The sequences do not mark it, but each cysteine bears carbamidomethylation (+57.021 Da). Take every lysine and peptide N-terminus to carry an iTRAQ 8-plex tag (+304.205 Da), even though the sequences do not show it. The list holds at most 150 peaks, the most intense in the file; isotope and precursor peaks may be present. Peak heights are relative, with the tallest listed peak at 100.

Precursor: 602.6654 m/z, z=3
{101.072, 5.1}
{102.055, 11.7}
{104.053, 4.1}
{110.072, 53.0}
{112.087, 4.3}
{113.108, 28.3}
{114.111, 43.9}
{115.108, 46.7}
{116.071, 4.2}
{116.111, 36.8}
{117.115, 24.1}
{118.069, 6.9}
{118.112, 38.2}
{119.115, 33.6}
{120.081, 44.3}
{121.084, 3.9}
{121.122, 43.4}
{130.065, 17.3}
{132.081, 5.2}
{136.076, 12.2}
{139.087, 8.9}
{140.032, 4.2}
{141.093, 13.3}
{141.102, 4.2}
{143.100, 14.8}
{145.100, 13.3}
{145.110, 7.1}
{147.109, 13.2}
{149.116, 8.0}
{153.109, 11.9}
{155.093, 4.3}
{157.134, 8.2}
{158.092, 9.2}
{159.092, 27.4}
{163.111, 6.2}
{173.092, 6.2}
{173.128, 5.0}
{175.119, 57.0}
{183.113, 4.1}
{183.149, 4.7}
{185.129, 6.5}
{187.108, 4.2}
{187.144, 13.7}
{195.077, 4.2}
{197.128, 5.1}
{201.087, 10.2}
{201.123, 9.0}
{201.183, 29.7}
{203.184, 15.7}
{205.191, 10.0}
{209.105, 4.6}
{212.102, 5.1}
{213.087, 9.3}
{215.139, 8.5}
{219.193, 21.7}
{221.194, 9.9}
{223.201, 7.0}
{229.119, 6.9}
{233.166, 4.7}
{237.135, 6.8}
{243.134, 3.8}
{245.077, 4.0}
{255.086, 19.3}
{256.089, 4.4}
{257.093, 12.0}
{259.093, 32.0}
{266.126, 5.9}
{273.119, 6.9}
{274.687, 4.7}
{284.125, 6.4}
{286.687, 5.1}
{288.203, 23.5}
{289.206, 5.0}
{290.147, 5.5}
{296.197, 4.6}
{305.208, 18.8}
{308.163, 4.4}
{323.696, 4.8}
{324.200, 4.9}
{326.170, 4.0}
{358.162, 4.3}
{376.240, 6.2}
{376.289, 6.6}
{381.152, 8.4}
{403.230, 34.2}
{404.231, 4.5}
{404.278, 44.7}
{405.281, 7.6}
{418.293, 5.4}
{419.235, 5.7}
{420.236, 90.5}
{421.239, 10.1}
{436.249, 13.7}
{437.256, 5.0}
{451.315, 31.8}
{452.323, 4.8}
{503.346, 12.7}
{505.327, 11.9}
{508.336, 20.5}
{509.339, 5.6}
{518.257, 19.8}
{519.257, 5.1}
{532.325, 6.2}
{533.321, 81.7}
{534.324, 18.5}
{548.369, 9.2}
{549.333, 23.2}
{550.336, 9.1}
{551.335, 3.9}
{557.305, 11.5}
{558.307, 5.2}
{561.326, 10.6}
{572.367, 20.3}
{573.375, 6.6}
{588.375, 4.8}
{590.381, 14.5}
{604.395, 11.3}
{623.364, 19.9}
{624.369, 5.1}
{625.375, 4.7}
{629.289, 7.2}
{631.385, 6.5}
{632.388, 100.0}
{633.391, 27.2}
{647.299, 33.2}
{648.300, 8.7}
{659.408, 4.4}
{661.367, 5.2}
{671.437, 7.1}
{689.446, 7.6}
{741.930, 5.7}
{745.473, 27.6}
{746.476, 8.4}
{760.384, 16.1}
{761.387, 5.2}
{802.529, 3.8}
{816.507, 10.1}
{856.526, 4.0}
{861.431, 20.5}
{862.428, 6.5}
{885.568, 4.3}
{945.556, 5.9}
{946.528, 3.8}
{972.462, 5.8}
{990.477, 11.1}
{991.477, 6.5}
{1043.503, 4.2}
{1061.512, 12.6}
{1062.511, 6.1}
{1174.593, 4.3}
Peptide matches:
* DIVIAETLEDLDR (confident)
Modifications: only the fixed ones; Elemental formula: C71[13C]7H132N19[15N]O28; Theoretical neutral mass: 1804.9725 Da; Precursor error: +1.0 ppm; Intensity explained: 49%; Cleavages seen: 12 of 12; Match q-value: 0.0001; Taxon: Homo sapiens; Residues the ladder does not order: none
Labelled peaks: 102.055 imm. E; 112.087 imm. R-NH3; 113.108 reporter; 114.111 reporter; 115.108 reporter; 116.111 reporter; 117.115 reporter; 118.112 reporter; 119.115 reporter; 121.122 reporter; 158.092 y1-NH3; 175.119 y1; 273.119 y2-NH3; 290.147 y2; 358.162 int(LED); 403.230 y3; 404.231 y3 M+1; 420.236 b1; 421.239 b1 M+1; 505.327 a2; 518.257 y4; 519.257 y4 M+1; 533.321 b2; 534.324 b2 M+1; 604.395 a3; 629.289 y5-H2O; 632.388 b3; 633.391 b3 M+1; 647.299 y5; 648.300 y5 M+1; 745.473 b4; 746.476 b4 M+1; 760.384 y6; 761.387 y6 M+1; 816.507 b5; 861.431 y7; 862.428 y7 M+1; 945.556 b6; 972.462 y8-H2O; 990.477 y8; 991.477 y8 M+1; 1043.503 y9-H2O; 1061.512 y9; 1062.511 y9 M+1; 1174.593 y10

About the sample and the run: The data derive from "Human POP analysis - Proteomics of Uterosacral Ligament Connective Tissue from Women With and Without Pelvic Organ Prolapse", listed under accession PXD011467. The sample under study is from Homo sapiens. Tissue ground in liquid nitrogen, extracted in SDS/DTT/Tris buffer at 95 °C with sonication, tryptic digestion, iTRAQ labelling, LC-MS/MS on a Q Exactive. Proteolysis was carried out with trypsin. What were the spectra measured on? Q Exactive.